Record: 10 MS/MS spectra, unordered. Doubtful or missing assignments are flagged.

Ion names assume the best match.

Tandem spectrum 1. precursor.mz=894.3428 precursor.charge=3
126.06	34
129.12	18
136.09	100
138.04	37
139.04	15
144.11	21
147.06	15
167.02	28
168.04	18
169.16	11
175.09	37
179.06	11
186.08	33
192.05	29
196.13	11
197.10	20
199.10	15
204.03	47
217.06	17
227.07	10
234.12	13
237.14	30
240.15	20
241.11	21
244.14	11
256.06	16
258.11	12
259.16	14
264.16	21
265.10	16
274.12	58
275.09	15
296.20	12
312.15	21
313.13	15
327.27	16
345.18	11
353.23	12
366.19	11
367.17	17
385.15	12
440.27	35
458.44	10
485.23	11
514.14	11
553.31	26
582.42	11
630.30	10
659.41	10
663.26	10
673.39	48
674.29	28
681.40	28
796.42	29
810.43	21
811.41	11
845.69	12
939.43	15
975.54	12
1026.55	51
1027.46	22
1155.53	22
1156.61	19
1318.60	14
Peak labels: 136.09 is imm Y | 1026.55 is y8 | 673.39 is b11-H2O++ | 175.09 is y1 | 440.27 is y3 | 237.14 is a2 | 681.40 is y5 | 553.31 is y4 | 1027.46 is y8 M+1 | 1155.53 is y9 | 810.43 is y6 | 312.15 is y2 | 1156.61 is y9 M+1 | 939.43 is y7 | 1318.60 is y10 | 975.54 is y15++ | 811.41 is y6 M+1
Best candidate: YTDQS(ph)GEEEEDYESEEQLQHR, 85%; alternatively YT(ph)DQSGEEEEDYESEEQLQHR, 10%
These differ only in where the modification sits.
Modified residues: phosphorylation on S5
Measured neutral mass: 2680.007 Da

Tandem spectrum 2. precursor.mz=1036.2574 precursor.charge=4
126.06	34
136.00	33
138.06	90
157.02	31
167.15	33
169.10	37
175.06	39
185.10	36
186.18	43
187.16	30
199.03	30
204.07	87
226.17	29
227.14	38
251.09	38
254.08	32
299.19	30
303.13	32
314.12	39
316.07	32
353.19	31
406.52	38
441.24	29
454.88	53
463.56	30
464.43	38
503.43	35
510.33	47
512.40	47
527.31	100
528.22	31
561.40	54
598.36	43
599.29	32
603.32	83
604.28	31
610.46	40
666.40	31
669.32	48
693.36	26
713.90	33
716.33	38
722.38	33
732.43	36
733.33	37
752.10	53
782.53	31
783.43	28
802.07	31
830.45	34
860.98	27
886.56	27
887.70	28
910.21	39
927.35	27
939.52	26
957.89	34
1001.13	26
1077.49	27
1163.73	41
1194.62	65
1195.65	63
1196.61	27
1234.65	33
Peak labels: 527.31 is y5 | 1194.62 is y12 | 669.32 is y7 | 512.40 is b10-H3PO4++ | 598.36 is y6 | 175.06 is y1 | 464.43 is b8++ | 830.45 is b7 | 303.13 is b5++ or b6-H3PO4++ | 254.08 is b3-H3PO4 or b5-H3PO4++ | 802.07 is b15++ | 666.40 is b12++ | 782.53 is y8 | 157.02 is b2-H3PO4 or y1-H2O | 528.22 is y5 M+1 | 441.24 is y9++ | 927.35 is b8
Best candidate: SS(ph)PPRPQPPPPLLGTVSSPSSS(ph)PTHLWPSEVIAAPPSAR, 30%; alternatively SS(ph)PPRPQPPPPLLGTVSS(ph)PSSSPTHLWPSEVIAAPPSAR, 25%; alternatively SS(ph)PPRPQPPPPLLGTVSSPSS(ph)SPTHLWPSEVIAAPPSAR, 5%; alternatively SS(ph)PPRPQPPPPLLGTVSSPS(ph)SSPTHLWPSEVIAAPPSAR, 5%
These differ only in where the modification sits.
Measured neutral mass: 4141.000 Da

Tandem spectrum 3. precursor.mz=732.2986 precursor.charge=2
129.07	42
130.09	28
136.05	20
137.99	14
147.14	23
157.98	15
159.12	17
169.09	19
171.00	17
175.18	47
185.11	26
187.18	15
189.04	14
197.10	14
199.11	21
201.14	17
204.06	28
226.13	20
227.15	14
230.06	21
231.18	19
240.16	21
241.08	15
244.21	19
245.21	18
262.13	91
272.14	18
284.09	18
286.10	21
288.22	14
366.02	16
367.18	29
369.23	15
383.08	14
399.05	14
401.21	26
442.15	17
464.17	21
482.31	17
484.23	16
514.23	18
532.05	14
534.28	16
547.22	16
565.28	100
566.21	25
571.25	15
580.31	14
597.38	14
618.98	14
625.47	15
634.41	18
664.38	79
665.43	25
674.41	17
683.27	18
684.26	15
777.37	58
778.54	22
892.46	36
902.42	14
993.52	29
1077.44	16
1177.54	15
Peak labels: 565.28 is y5 | 262.13 is y2 | 664.38 is y6 | 777.37 is y7 | 175.18 is y1 | 892.46 is y8 | 993.52 is y9 | 665.43 is y6 M+1 | 566.21 is y5 M+1 | 778.54 is y7 M+1 | 464.17 is y4 | 171.00 is b2-H2O | 547.22 is y5-H2O | 1177.54 is y11-H3PO4 | 902.42 is b9-H3PO4 | 189.04 is b2
Best candidate: STS(ph)DTDLVTSDSR, 80%; alternatively ST(ph)SDTDLVTSDSR, 5%; alternatively S(ph)TSDTDLVTSDSR, 5%
These differ only in where the modification sits.
Measured neutral mass: 1462.583 Da

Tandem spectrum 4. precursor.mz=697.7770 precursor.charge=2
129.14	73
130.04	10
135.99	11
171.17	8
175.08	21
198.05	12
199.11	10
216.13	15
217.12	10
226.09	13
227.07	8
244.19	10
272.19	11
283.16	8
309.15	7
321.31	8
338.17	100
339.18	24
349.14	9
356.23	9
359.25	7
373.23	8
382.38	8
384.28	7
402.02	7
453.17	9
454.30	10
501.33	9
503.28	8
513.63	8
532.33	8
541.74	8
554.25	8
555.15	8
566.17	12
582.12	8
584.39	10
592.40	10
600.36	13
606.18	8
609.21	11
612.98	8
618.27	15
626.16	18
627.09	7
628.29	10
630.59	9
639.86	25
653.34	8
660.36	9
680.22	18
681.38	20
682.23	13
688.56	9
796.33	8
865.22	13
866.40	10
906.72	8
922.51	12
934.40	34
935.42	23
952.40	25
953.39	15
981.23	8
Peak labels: 338.17 is y2 | 952.40 is y8-H3PO4 | 175.08 is y1 | 681.38 is y5 | 953.39 is y8-H3PO4 M+1 | 865.22 is y7-H3PO4 | 566.17 is y4 | 135.99 is imm Y | 866.40 is y7-H3PO4 M+1 | 501.33 is b5-H3PO4 | 453.17 is y3 | 796.33 is y6 | 582.12 is b5-NH3
Best candidate: ESKSS(ph)DDIDYR, 70%; alternatively ESKS(ph)SDDIDYR, 30%
These differ only in where the modification sits.
Measured neutral mass: 1393.539 Da

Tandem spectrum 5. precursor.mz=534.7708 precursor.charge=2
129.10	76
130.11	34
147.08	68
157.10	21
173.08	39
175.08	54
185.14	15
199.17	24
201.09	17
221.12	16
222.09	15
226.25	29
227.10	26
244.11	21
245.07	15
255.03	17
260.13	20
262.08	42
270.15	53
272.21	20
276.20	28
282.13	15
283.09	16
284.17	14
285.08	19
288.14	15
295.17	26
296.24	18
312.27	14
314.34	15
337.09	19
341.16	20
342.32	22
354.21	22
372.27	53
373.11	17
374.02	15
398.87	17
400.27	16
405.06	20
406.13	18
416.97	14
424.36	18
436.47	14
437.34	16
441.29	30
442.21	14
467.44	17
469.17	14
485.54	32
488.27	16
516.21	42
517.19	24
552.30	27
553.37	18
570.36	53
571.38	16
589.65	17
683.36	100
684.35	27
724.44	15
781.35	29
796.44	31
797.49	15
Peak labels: 683.36 is y6-H3PO4 | 129.10 is y1-H2O | 147.08 is y1 or a2 | 175.08 is b2 | 570.36 is y5-H3PO4 | 372.27 is y3 | 270.15 is b3-H2O or y4++ | 485.54 is precursor-H3PO4++ | 796.44 is y7-H3PO4 | 441.29 is y4-H3PO4 | 781.35 is y6 | 684.35 is y6-H3PO4 M+1 | 354.21 is y3-H2O | 157.10 is b2-H2O | 260.13 is a3 | 373.11 is y3 M+1 | 571.38 is y5-H3PO4 M+1 | 797.49 is y7-H3PO4 M+1 | 288.14 is b3
Best candidate: SSILES(ph)PKK, 99%
Modified residues: phosphorylation on S6
Measured neutral mass: 1067.527 Da

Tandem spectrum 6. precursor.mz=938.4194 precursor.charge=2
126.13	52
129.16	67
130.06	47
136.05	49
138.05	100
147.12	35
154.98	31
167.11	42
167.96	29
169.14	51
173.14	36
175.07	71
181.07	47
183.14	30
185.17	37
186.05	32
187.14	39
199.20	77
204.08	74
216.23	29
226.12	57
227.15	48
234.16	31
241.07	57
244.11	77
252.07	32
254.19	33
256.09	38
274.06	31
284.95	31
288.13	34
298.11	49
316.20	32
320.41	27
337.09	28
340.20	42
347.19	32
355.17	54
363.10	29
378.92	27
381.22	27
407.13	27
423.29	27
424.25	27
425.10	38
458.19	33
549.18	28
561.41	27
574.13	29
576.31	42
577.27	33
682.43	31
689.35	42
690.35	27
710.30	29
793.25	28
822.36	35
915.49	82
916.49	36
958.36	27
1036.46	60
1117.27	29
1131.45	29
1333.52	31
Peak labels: nothing assigned
Best candidate: unknown
Measured neutral mass: 1874.824 Da

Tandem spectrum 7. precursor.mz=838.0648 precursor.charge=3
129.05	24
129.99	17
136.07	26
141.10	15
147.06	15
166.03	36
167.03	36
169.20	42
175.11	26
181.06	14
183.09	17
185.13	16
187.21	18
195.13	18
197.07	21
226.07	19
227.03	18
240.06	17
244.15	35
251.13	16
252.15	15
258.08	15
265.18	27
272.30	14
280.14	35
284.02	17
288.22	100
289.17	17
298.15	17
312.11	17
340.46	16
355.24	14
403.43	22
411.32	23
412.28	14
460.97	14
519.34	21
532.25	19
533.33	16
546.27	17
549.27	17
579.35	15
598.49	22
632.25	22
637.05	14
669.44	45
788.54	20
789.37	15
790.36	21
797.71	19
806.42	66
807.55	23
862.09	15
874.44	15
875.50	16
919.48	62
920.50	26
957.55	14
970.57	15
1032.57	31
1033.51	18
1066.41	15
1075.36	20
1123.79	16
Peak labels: 288.22 is y2 | 806.42 is y6 | 669.44 is y5 | 169.20 is a2 | 1032.57 is y8 | 175.11 is y1 | 807.55 is y6 M+1 | 197.07 is b2 | 790.36 is b7 | 1075.36 is y18++ | 532.25 is y4 | 797.71 is y13++ or b14++ | 1033.51 is y8 M+1 | 546.27 is a5 | 862.09 is y14++
Best candidate: VPS(ph)PLTDEEGDFILIHHEDLR, 50%; alternatively VPSPLT(ph)DEEGDFILIHHEDLR, 50%
These differ only in where the modification sits.
Measured neutral mass: 2511.173 Da

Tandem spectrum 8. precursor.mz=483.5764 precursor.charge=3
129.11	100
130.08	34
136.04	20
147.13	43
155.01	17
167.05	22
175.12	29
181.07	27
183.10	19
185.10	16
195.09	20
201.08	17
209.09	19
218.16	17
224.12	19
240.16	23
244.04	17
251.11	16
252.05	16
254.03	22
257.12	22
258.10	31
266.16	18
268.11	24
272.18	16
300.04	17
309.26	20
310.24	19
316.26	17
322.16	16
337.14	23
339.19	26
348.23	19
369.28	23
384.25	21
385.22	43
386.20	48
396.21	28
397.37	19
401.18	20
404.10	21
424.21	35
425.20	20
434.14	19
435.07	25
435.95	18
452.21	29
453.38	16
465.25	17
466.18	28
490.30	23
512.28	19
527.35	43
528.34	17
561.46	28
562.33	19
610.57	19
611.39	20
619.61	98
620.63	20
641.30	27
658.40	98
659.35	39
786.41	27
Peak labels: 129.11 is y1-H2O | 658.40 is y6 | 619.61 is y12-H3PO4++ | 386.20 is y3-NH3 | 527.35 is y10++ | 385.22 is y3-H2O | 147.13 is y1 | 659.35 is y6 M+1 | 452.21 is b5-H3PO4 | 561.46 is y5 | 396.21 is b3 or b7++ | 786.41 is y7 | 490.30 is y4 | 465.25 is a4
Best candidate: IDS(ph)PGLKPASQQK, 99%
Modified residues: phosphorylation on S3
Measured neutral mass: 1447.707 Da

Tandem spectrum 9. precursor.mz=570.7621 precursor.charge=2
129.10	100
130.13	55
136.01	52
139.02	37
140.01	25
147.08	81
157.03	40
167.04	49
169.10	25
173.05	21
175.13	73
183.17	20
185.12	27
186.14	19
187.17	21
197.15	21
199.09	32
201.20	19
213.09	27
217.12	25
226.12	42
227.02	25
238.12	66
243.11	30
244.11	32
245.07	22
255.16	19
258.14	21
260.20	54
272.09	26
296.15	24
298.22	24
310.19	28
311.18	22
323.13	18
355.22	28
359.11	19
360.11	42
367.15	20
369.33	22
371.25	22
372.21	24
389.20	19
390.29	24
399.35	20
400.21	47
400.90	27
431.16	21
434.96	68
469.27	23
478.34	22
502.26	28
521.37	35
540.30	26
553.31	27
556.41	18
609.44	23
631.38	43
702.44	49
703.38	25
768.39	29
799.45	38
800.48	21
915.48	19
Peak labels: 129.10 is y1-H2O | 147.08 is y1 or a2 | 175.13 is b2 | 434.96 is y8-H3PO4++ | 260.20 is y2 | 702.44 is y6 | 400.21 is y7++ | 631.38 is y5 | 157.03 is b2-H2O | 799.45 is y7 | 244.11 is b3-H3PO4 | 502.26 is y4 | 703.38 is y6 M+1 | 372.21 is y3-NH3 | 371.25 is y3-H2O | 800.48 is y7 M+1 | 389.20 is y3
Best candidate: SSS(ph)PAELELK, 90%
Modified residues: phosphorylation on S3
Measured neutral mass: 1139.510 Da

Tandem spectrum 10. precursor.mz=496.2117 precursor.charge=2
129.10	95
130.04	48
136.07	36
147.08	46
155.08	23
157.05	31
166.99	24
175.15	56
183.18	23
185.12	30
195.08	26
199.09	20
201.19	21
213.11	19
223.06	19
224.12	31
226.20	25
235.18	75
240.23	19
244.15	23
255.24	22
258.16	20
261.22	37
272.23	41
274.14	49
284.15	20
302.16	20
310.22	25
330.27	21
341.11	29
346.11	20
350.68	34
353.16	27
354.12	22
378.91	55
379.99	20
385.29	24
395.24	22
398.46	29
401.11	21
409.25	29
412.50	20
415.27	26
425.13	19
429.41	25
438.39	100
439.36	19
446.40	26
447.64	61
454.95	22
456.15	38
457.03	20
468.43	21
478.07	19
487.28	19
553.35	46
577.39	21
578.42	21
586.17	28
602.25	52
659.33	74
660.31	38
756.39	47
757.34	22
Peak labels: 235.18 is b2 | 659.33 is y7-H3PO4 | 447.64 is precursor-H3PO4++ | 175.15 is y1 | 602.25 is y6-H3PO4 | 756.39 is y8-H3PO4 | 660.31 is y7-H3PO4 M+1 | 350.68 is y6++ | 157.05 is y1-H2O | 446.40 is b5 | 487.28 is precursor-H2O++
Best candidate: HPGPGS(ph)FGR, 99%
Modified residues: phosphorylation on S6
Measured neutral mass: 990.409 Da

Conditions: Sample organism: Mus musculus. Instrument: Orbitrap Fusion Lumos. Fragment m/z values are accurate only to about 0.5.